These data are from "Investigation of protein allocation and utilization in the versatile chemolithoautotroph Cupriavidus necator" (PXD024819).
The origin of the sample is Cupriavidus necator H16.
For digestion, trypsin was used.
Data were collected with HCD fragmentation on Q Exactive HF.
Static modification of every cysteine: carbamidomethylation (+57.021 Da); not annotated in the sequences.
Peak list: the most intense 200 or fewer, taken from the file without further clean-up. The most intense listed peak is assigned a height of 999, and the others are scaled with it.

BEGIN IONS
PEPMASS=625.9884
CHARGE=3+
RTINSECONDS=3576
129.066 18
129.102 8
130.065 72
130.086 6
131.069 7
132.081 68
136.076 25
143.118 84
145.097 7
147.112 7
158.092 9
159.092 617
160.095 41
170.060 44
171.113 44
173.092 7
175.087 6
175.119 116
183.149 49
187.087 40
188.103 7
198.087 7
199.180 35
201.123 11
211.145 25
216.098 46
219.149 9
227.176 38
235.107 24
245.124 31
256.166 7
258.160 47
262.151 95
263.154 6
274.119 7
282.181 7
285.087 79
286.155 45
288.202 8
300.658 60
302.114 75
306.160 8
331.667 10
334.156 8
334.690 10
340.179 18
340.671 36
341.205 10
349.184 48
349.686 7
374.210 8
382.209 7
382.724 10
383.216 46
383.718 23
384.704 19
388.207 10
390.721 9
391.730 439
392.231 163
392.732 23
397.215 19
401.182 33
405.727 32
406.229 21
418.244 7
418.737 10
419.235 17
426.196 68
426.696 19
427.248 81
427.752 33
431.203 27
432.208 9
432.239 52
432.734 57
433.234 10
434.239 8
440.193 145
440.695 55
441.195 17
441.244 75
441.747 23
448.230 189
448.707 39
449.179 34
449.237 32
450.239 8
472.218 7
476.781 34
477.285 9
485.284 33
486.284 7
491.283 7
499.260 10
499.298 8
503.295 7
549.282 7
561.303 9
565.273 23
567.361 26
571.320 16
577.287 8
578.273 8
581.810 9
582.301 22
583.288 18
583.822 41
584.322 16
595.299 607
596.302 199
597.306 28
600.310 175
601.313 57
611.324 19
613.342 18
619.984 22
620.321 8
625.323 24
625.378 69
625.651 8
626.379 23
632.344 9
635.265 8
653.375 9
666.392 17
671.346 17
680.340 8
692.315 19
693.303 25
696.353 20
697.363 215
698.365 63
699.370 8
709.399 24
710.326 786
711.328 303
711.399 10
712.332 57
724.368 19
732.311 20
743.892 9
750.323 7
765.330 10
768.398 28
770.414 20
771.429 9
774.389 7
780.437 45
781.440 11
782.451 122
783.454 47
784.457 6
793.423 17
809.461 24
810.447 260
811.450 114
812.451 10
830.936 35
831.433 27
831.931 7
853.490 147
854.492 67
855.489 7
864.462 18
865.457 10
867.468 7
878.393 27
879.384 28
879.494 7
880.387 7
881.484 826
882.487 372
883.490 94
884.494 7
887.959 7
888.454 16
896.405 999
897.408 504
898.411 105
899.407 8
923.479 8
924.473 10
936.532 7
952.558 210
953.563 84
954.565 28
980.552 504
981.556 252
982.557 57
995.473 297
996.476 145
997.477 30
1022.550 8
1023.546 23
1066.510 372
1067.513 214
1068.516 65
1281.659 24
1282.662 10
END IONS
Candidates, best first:
  TNLRDPIAVWDFWSR, 0.99
Mods: none; Calculated mass: 1874.9428 Da; Error: +0.3 ppm; Backbone bonds with an ion: 14 of 14; Protein match: Catalase (katE1, Q0K737); Position in protein: 154-168; Measured neutral mass: 1874.943 Da; Order not shown by the fragments: none
Assigned peaks:
y1 175.12
y2 262.15
y3 448.23
y4 595.30
y5 710.33
y6 896.41
y6++ 448.71
y7 995.47
y8 1066.51
y12++ 774.39
y13++ 830.94
y14++ 887.96
b2 216.10
b4 485.28
b5 600.31
b5++ 300.66
b6 697.36
b6++ 349.18
b7 810.45
b7++ 405.73
b8 881.48
b8++ 441.24
b9 980.55
b10++ 583.82
b11 1281.66
y1-NH3 158.09
y2-NH3 245.12
y3-NH3 431.20
y4-H2O 577.29
y4-NH3 578.27
y5-H2O 692.32
y5-NH3 693.30
y6-H2O 878.39
y6-NH3 879.38
y6-NH3++ 440.19
b2-H2O 198.09
b5-H2O 582.30
b5-NH3 583.29
b6-NH3 680.34
b6-H2O++ 340.18
b6-NH3++ 340.67
b7-NH3 793.42
b7-NH3++ 397.22
b8-NH3 864.46
b8-H2O++ 432.24
b8-NH3++ 432.73
a2 188.10
a7 782.45
a8 853.49
a9 952.56
precursor-H2O+++ 619.98
internal-AV-CO 143.12
internal-AV 171.11
internal-PI-CO 183.15
internal-PI 211.15
internal-VW-CO 258.16
internal-WS 274.12
internal-PIA 282.18
internal-VW 286.16
internal-WD 302.11
internal-FW-CO 306.16
internal-FW 334.16
internal-VWD 401.18
internal-WDF 449.18
internal-AVWD 472.22
internal-NLRD 499.26
internal-WDFW 635.27
immonium W 159.09
immonium W 13C 160.10
y2 13C 263.15
b6++ 13C 349.69
b7++ 13C 406.23
y3-NH3 13C 432.21
b8-NH3++ 13C 433.23
y6-NH3++ 13C 440.70
y6-NH3++ 13C2 441.20
b8++ 13C 441.75
y3 13C 449.24
y3 13C2 450.24
b4 13C 486.28
b10++ 13C 584.32
y4 13C 596.30
y4 13C2 597.31
b5 13C 601.31
precursor-H2O+++ 13C 620.32
b6 13C 698.37
b6 13C2 699.37
y5 13C 711.33
y5 13C2 712.33
a7 13C 783.45
a7 13C2 784.46
b7 13C 811.45
b7 13C2 812.45
y13++ 13C 831.43
y13++ 13C2 831.93
a8 13C 854.49
a8 13C2 855.49
y6-NH3 13C 880.39
b8 13C 882.49
b8 13C2 883.49
b8 13C3 884.49
y6 13C 897.41
y6 13C2 898.41
y6 13C3 899.41
a9 13C 953.56
a9 13C2 954.57
b9 13C 981.56
b9 13C2 982.56
y7 13C 996.48
y7 13C2 997.48
y8 13C 1067.51
y8 13C2 1068.52
b11 13C 1282.66